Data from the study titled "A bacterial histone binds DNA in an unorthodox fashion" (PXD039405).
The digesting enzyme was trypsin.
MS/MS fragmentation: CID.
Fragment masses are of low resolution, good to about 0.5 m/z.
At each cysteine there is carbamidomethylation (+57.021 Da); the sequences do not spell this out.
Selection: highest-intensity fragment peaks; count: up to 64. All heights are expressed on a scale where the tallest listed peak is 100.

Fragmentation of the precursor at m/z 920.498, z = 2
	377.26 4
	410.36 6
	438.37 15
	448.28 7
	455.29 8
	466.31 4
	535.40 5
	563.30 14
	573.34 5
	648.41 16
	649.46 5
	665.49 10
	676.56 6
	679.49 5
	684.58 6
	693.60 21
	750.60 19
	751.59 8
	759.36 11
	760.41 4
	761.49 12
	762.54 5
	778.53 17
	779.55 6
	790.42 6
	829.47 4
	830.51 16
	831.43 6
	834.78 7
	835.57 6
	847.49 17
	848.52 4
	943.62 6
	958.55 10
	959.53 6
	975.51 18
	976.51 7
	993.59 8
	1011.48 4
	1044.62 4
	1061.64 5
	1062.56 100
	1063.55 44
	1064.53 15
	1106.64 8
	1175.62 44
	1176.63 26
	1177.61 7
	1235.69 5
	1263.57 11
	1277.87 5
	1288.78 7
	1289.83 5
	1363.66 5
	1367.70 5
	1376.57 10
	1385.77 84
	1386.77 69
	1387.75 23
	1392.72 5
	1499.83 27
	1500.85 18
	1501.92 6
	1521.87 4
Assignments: 377.26 [y3], 448.28 [y4], 563.30 [y5], 790.42 [y7], 847.49 [y8], 975.51 [y9], 1062.56 [y10], 1175.62 [y11], 1288.78 [y12], 1385.77 [y13], 693.60 [y13++], 1499.83 [y14], 455.29 [b5], 665.49 [b7], 778.53 [b8], 993.59 [b10], 1277.87 [b13], 1392.72 [b14], 829.47 [y8-H2O], 830.51 [y8-NH3], 958.55 [y9-NH3], 1044.62 [y10-H2O], 1367.70 [y13-H2O], 438.37 [b5-NH3], 535.40 [b6-NH3], 648.41 [b7-NH3], 761.49 [b8-NH3], 750.60 [y14++ or a8], 649.46 [b7-NH3 iso1], 762.54 [b8-NH3 iso1], 779.55 [b8 iso1], 831.43 [y8-NH3 iso1], 959.53 [y9-NH3 iso1], 1063.55 [y10 iso1], 1176.63 [y11 iso1], 1289.83 [y12 iso1], 1386.77 [y13 iso1], 1500.85 [y14 iso1]
Candidate sequences:
- IGAVNPILSQGNIDATEK (confidence 99%)
Monoisotopic mass: 1838.9738 Da; Taxon: Bdellovibrio bacteriovorus; Measured neutral mass: 1838.981 Da